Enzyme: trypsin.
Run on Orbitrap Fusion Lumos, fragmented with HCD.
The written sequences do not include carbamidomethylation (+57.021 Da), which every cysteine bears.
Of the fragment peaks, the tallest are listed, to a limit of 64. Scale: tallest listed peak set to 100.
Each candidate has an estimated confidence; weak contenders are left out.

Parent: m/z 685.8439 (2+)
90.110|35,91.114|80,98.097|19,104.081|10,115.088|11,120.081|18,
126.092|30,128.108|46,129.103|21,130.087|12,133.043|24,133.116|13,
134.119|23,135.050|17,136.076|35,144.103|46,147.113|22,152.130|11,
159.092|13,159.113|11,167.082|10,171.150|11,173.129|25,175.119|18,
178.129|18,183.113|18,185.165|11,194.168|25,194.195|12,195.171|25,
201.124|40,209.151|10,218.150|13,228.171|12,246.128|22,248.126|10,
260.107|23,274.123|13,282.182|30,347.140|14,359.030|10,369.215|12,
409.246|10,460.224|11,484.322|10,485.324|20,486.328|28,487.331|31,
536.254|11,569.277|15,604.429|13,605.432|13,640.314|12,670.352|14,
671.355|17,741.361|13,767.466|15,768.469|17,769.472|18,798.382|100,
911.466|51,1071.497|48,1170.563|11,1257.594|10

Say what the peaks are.
  147.113 y1
  409.246 y3
  569.277 y4
  640.314 y5
  741.361 y6
  798.382 y7
  911.466 y8
  1071.497 y9
  536.254 y9++
  1170.563 y10
  1257.594 y11
  201.124 b2
  460.224 b4
  129.103 y1-H2O
  130.087 y1-NH3
  228.171 y2-H2O
  183.113 b2-H2O
  282.182 b3-H2O
  173.129 a2
  347.140 internal SVC
  133.043 imm. C(cam)
  136.076 imm. Y

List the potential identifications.
ISVCLGTACYVK 99%

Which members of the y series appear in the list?
y1, y3, y4, y5, y6, y7, y8, y9, y10 and y11.